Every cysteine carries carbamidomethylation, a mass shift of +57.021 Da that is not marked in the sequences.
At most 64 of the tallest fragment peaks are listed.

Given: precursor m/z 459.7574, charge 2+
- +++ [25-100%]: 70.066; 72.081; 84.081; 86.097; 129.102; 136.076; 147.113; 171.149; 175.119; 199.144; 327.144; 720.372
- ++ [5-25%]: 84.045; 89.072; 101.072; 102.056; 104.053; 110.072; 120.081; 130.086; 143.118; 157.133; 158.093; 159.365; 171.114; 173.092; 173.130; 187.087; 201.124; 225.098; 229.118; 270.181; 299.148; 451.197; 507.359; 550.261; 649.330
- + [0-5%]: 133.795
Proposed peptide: VVAVVCGSK [99%]
Theoretical neutral mass: 917.5004 Da
Mass error: -0.2 ppm
Explained intensity: 52%
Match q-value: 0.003
Protein: Spermidine synthase (THAPSDRAFT_21371, B8BUZ5)
Residues: 563-571
Ions assigned: [(147.113, "y1"), (451.197, "y4"), (550.261, "y5"), (649.330, "y6"), (720.372, "y7"), (199.144, "b2"), (270.181, "b3"), (129.102, "y1-H2O"), (130.086, "y1-NH3"), (171.149, "a2"), (143.118, "VA-CO internal"), (171.114, "VA internal"), (72.081, "imm. V"), (84.081, "imm. K-NH3")]

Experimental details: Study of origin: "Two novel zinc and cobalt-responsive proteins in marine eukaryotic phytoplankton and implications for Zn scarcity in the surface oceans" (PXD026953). Sample conditions: organism: Thalassiosira pseudonana; strain: CCMP1335; material: whole cells; treatment: zinc added (no cobalt); time: log phase; medium: EDTA-buffered trace metal seawater medium. Digested with trypsin. Measurements were performed with Q Exactive as the instrument.